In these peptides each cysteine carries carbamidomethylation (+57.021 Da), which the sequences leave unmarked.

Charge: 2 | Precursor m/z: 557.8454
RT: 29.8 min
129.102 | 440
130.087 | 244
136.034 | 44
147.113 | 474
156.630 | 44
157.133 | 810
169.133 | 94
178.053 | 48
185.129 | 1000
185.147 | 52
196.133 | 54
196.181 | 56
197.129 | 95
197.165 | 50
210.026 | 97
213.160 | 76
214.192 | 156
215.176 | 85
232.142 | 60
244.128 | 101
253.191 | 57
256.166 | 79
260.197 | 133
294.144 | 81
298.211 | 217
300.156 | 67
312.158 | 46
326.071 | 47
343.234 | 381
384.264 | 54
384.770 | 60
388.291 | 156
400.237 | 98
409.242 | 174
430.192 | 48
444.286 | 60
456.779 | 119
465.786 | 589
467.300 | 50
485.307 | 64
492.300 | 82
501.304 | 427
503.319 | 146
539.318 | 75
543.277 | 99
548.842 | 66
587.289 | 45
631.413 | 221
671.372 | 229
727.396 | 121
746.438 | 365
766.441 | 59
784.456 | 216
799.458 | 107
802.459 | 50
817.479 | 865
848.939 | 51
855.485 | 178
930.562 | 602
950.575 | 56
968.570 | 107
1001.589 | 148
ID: LALADKDKLK
Estimated confidence: 99%
Alternative assignments: none in contention
Theoretical neutral mass: 1113.6758 Da; Mass error: +0.4 ppm; Explained intensity: 76%; Bonds covered: 9 of 9; Measured neutral mass: 1113.676 Da; Order not fixed by the main ion series: none
Fragment assignments:
- 147.113: y1
- 260.197: y2
- 388.291: y3
- 503.319: y4
- 631.413: y5
- 746.438: y6
- 817.479: y7
- 409.242: y7++
- 930.562: y8
- 465.786: y8++
- 1001.589: y9
- 501.304: y9++
- 185.129: b2
- 298.211: b3
- 727.396: b7
- 855.485: b8
- 968.570: b9
- 129.102: y1-H2O
- 130.087: y1-NH3
- 485.307: y4-H2O
- 799.458: y7-H2O
- 400.237: y7-H2O++
- 456.779: y8-H2O++
- 492.300: y9-H2O++
- 950.575: b9-H2O
- 157.133: a2
- 548.842: parent-H2O++
- 244.128: int DK
- 256.166: int ALA
- 300.156: int LAD
- 430.192: int ADKD

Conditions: Proteins were cut into peptides with trypsin. Peptides were fragmented with HCD and the spectra were recorded on Q Exactive.